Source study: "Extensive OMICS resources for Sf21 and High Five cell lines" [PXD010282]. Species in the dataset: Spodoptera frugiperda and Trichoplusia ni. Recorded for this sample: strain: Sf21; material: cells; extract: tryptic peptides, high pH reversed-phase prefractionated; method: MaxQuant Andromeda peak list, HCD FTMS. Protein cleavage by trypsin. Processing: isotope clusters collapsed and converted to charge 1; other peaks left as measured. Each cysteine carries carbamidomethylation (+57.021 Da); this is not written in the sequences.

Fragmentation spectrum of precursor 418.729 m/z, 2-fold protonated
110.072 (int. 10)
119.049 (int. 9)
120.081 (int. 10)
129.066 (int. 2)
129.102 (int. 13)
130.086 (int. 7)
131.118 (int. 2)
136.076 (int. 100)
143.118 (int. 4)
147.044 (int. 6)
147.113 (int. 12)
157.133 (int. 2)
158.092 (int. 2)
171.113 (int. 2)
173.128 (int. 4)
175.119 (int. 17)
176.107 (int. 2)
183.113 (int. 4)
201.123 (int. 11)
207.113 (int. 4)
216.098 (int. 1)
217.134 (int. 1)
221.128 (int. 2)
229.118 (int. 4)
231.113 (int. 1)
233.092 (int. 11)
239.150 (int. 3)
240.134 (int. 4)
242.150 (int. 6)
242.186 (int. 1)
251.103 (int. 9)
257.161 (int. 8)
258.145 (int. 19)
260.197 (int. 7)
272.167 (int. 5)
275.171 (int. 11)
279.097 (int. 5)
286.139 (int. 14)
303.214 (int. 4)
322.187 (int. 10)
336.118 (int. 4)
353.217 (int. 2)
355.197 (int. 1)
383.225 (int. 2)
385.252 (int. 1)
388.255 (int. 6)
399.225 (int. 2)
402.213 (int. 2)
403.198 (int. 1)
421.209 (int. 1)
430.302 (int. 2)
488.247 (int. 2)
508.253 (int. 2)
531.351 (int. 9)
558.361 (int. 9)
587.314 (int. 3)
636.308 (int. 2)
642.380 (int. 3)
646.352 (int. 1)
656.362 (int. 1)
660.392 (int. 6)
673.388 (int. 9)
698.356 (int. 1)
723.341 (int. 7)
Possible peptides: {"YN(deam)GLIQK": "confident, 99%"}
PTMs: deamidation on N2; Matched intensity: 57%; Stretches of unproven order: none
Matched peaks:
129.102	y1-H2O
130.086	y1-NH3
136.076	Y immonium
143.118	internal-GL-CO
147.113	y1
171.113	internal-GL
242.150	internal-IQ
251.103	a2
257.161	y2-H2O
258.145	y2-NH3
275.171	y2
279.097	b2
286.139	internal-N(deam)GL
336.118	b3
388.255	y3
399.225	internal-N(deam)GLI
558.361	y5
656.362	y6-NH3
673.388	y6